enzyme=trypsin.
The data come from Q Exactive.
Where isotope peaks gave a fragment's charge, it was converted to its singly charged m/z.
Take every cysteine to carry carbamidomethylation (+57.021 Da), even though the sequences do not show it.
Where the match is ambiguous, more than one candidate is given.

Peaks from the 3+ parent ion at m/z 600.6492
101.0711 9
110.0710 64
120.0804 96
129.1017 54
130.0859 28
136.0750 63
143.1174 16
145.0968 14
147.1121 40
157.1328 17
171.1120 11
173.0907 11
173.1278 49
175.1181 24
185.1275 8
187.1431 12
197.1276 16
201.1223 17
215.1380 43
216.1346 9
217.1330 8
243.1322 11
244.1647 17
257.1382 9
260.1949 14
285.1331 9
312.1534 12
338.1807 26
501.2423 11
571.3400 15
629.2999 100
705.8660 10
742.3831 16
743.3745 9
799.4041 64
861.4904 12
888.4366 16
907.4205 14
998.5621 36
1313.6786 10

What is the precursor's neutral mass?
It is 1798.926 Da, since (m/z − 1.00728) × 3 gives that value.

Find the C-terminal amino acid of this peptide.
The residue is arginine (R).

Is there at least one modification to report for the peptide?
No reportable modification.

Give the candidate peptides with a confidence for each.
ATSKDTIGNLGLGAYYR (very high)

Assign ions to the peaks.
136.0750 (immonium Y); 145.0968 (a2); 173.0907 (b2); 175.1181 (y1); 338.1807 (y2); 501.2423 (y3); 629.2999 (y5); 742.3831 (y6); 799.4041 (y7); 888.4366 (b9)

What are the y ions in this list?
y1, y2, y3, y5, y6 and y7.

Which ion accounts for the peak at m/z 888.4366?
The identity of the m/z 888.4366 peak is b9: the first 9 residues (ATSKDTIGN), charge 1+.

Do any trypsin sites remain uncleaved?
Yes: after K4 (1 in all).